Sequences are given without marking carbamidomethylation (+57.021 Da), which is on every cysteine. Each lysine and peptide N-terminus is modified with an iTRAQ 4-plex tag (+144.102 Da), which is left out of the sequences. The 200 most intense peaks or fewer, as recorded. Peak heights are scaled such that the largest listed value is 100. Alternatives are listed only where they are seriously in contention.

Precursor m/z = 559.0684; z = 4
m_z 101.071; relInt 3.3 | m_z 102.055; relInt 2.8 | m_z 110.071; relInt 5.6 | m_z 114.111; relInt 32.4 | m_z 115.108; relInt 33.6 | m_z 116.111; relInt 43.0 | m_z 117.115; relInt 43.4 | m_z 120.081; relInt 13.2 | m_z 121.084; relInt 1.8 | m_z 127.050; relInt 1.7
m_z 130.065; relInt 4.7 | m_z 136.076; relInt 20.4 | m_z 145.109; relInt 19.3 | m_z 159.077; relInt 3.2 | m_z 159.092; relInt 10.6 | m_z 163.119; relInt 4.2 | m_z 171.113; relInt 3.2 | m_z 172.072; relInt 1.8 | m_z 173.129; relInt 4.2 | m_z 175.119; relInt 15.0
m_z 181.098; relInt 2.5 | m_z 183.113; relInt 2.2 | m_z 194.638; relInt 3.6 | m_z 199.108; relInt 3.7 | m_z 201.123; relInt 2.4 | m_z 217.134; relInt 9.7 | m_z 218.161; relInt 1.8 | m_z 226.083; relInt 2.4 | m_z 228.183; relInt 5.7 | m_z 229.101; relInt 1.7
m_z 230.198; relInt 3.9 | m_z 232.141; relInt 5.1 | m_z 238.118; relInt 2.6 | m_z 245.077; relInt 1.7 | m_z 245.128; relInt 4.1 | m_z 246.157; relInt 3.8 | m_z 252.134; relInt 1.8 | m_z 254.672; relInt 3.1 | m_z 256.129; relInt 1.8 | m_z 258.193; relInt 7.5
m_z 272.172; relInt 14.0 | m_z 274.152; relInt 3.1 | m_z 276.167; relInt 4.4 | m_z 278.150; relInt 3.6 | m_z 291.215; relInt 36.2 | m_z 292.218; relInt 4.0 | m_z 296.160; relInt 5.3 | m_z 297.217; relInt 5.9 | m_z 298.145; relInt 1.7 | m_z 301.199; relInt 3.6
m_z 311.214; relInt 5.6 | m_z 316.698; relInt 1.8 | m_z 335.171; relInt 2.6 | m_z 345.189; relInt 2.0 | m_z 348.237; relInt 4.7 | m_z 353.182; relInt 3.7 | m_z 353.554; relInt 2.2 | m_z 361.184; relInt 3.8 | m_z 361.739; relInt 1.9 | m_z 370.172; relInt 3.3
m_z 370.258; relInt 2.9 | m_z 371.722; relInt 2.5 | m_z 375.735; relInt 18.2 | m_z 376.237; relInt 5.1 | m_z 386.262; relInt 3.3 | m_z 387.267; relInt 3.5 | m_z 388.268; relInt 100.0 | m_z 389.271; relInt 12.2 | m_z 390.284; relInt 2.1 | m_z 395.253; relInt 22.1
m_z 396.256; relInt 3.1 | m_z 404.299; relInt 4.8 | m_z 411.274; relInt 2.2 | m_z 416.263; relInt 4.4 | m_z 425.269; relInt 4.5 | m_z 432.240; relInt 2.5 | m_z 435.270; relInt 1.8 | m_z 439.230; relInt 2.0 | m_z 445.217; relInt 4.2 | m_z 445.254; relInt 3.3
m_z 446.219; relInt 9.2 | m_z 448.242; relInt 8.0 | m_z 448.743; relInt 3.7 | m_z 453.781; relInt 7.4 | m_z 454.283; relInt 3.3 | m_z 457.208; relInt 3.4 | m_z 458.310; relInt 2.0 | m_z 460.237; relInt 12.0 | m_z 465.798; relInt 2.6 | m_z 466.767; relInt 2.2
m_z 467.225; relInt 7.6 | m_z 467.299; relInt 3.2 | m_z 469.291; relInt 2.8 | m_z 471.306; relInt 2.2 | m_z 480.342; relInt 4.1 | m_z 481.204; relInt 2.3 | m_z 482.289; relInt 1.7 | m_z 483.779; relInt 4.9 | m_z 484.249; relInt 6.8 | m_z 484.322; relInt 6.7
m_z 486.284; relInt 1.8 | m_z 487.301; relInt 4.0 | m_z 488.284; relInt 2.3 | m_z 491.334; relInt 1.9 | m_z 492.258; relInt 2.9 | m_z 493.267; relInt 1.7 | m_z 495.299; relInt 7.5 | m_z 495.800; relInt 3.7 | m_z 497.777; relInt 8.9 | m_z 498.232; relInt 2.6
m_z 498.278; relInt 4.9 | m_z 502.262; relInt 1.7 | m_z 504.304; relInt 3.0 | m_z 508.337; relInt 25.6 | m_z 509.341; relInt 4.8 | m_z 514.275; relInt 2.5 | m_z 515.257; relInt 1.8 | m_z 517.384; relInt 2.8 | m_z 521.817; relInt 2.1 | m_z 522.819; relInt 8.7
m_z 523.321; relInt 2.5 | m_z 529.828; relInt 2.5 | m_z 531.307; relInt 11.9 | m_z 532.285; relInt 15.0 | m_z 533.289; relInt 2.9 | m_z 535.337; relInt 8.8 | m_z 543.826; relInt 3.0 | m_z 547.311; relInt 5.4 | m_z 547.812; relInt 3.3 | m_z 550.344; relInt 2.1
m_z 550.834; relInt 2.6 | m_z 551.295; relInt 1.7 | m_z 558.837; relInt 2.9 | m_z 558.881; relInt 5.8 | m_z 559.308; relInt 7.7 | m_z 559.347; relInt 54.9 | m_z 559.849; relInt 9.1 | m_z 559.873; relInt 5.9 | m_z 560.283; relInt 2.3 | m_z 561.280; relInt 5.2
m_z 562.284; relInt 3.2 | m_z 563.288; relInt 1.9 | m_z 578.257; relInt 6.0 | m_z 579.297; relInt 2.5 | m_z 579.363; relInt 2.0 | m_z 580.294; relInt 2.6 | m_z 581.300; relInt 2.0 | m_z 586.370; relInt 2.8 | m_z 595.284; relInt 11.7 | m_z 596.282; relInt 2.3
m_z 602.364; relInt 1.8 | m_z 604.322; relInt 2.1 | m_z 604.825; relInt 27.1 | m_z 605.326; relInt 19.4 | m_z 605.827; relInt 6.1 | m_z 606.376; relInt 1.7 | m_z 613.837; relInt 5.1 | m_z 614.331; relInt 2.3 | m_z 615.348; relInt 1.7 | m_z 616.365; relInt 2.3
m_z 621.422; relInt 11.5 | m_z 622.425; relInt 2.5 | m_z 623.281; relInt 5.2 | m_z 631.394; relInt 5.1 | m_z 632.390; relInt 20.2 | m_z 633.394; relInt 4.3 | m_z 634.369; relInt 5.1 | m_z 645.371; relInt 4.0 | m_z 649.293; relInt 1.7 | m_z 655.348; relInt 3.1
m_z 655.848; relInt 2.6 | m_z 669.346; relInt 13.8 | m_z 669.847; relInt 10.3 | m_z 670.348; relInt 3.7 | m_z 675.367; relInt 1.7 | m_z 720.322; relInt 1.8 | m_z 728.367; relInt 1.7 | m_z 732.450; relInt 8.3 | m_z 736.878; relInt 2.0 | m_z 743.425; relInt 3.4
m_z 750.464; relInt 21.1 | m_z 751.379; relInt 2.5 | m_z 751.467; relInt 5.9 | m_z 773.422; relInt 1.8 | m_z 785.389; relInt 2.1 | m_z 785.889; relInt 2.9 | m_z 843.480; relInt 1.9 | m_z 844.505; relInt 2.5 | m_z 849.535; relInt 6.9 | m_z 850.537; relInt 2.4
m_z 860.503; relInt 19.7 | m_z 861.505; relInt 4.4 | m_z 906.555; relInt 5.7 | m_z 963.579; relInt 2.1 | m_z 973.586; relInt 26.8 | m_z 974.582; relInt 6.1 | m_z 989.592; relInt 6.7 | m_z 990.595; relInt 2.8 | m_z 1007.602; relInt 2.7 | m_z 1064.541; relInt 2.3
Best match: LHIIEVGTPPTGNQPFPK, probability 99%
Mods: only the fixed ones; Elemental formula: C98[13C]6H165N25[15N]2O27; Theoretical neutral mass: 2232.2510 Da; Bonds covered: 12 of 17; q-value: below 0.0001; Neutral mass: 2232.244 Da; Order not fixed by the main ion series: P9-Q14
Annotation: y(1) +K at 291.215 | y(2) +P at 388.268 | y(2)^2 at 194.638 | y(3) +F at 535.337 | y(4) +P at 632.390 | y(4)^2 at 316.698 | y(10)^2 at 613.837 | y(15)^4 at 432.240 | b(1) +L at 258.193 | b(2) +H at 395.253 | b(3) +I at 508.337 | b(3)^2 at 254.672 | b(4) +I at 621.422 | b(4)^2 at 311.214 | b(5) +E at 750.464 | b(5)^2 at 375.735 | b(6) +V at 849.535 | b(6)^2 at 425.269 | b(7) +G at 906.555 | b(7)^2 at 453.781 | b(8) +T at 1007.602 | b(8)^2 at 504.304 | y(2)-18 at 370.258 | y(5)-17 at 743.425 | b(5)-18 at 732.450 | b(6)-18^2 at 416.263 | b(8)-18 at 989.592 | b(8)-18^2 at 495.299 | b(9)-18^2 at 543.826 | a(1) at 230.198 | a(3) at 480.342 | int(GT) at 159.077 | int(TP-28) at 171.113 | int(GN) at 172.072 | int(TP-18) at 181.098 | int(TP) at 199.108 | int(PF-28) at 217.134 | int(GTP-18) at 238.118 | int(PF) at 245.128 | int(GTP) at 256.129 | int(TPP-18) at 278.150 | int(TPP) at 296.160 | int(GTPP) at 353.182 | int(PTGN) at 370.172 | int(PPTGN) at 467.225 | int(PTGNQ) at 498.232 | int(PPTGNQ) at 595.284 | imm. Q at 101.071 | imm. E at 102.055 | imm. H at 110.071 | imm. F at 120.081 | whole tag at 145.109 | tag reporter at 114.111 | tag reporter at 115.108 | tag reporter at 116.111 | tag reporter at 117.115 | imm. F isotope at 121.084 | y(1) isotope at 292.218 | b(5)^2 isotope at 376.237 | y(2) isotope at 389.271 | b(2) isotope at 396.256 | b(7)^2 isotope at 454.283 | b(8)-18^2 isotope at 495.800 | b(3) isotope at 509.341 | int(PPTGNQ) isotope at 596.282 | b(4) isotope at 622.425 | y(4) isotope at 633.394 | b(5) isotope at 751.467 | b(6) isotope at 850.537 | b(8)-18 isotope at 990.595

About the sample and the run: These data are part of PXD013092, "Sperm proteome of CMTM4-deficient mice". The sample was obtained from Mus musculus. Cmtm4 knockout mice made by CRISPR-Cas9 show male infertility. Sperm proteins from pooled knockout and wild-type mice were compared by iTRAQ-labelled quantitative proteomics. Sample details: material: sperm; itraq mix: Cmtm4 knockout and wild type. Proteins were digested with trypsin. The instrument in this experiment was Q Exactive.